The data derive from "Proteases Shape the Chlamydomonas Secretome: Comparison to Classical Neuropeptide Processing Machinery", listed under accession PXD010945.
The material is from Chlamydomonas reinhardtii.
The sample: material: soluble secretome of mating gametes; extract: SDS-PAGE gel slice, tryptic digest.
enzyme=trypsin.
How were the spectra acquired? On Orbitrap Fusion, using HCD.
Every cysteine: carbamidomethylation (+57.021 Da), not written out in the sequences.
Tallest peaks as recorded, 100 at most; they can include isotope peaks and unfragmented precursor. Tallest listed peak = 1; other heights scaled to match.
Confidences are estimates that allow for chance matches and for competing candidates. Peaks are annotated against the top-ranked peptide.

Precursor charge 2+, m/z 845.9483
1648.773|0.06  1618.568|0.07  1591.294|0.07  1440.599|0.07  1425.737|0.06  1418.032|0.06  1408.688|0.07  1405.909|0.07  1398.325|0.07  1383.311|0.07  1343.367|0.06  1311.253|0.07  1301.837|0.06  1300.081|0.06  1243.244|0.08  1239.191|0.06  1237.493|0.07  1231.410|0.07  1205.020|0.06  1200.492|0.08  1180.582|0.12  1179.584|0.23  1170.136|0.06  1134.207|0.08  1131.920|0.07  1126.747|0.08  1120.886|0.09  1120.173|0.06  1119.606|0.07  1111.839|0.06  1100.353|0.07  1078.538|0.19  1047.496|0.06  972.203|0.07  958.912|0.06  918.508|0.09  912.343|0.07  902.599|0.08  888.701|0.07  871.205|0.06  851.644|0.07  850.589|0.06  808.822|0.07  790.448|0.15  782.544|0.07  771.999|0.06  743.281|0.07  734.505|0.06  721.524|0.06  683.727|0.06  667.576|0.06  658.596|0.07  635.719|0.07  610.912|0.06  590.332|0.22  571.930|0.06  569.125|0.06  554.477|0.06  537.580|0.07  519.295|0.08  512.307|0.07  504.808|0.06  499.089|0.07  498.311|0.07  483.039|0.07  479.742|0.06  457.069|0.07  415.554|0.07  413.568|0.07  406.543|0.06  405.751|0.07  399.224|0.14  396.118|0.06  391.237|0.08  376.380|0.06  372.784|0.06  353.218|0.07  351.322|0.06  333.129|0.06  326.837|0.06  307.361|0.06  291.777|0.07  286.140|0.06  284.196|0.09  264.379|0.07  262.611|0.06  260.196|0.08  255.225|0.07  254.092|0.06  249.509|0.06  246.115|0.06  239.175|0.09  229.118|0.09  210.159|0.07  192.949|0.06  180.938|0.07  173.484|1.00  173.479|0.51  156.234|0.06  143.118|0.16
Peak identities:
* 143.118 = a2
* 260.196 = y2
* 284.196 = b3
* 391.237 = y3
* 399.224 = b4
* 512.307 = b5
* 519.295 = y4
* 590.332 = y5
* 790.448 = y7
* 918.508 = y8
* 1078.538 = y9
* 1179.584 = y10
* 1180.582 = y10 iso1
Best candidate: GLLDLTCQTVAQMIK
Estimated confidence: very strong
Modified residues: only the fixed ones
Monoisotopic mass: 1689.8794 Da
Mass error: +1.6 ppm
Cleavages seen: 10 of 14
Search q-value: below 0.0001
From protein: SKP1-like protein (CHLRE_12g501200v5, A8IJ79)
Protein positions: 109-123
Taxon: Chlamydomonas reinhardtii
Neutral mass: 1689.882 Da
Order not fixed by the main ion series: G1-L3, T9-V10, I14-K15